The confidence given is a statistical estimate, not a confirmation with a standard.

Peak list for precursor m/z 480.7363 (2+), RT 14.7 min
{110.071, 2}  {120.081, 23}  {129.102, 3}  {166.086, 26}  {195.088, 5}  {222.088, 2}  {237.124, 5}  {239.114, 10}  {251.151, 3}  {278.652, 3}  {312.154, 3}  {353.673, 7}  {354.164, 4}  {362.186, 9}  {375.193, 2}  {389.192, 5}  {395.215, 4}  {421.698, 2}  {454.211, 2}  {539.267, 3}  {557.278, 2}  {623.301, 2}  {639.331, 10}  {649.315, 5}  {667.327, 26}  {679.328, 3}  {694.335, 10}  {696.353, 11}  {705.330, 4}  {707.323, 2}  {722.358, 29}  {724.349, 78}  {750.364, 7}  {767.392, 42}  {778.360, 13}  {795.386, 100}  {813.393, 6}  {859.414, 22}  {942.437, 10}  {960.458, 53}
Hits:
#1 THRSGQGAF (high, 99%)
Formula: C40H61N15O13 | Monoisotopic mass: 959.4573 Da | Mass error: +0.7 ppm | Matched intensity: 88% | Cleavages seen: 7 of 8 | Protein match: Large ribosomal subunit protein uL4 (RPL4, P36578) | Taxon: Homo sapiens | Measured neutral mass: 959.458 Da | Order not fixed by the main ion series: S4-G5
Interpreted peaks: 110.07 (imm H), 120.08 (imm F), 166.09 (y1), 237.12 (y2), 239.11 (b2), 353.67 (b7-H2O++), 354.16 (b7-NH3++), 389.19 (b8-H2O++), 395.22 (b3), 421.70 (y8-NH3++), 539.27 (b5), 639.33 (a6), 649.32 (b6-H2O), 667.33 (b6), 696.35 (a7), 705.33 (y7-NH3), 707.32 (b7-NH3), 722.36 (y7), 724.35 (b7), 767.39 (a8), 778.36 (b8-NH3), 795.39 (b8), 859.41 (y8), 960.46 (precursor)

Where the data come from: Derived from Homo sapiens. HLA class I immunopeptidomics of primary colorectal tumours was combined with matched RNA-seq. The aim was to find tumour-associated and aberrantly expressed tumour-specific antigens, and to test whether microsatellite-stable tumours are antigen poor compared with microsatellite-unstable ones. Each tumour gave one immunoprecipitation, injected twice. Keep in mind that nobody digested this sample with a protease before measuring it. The data come from Orbitrap Ascend.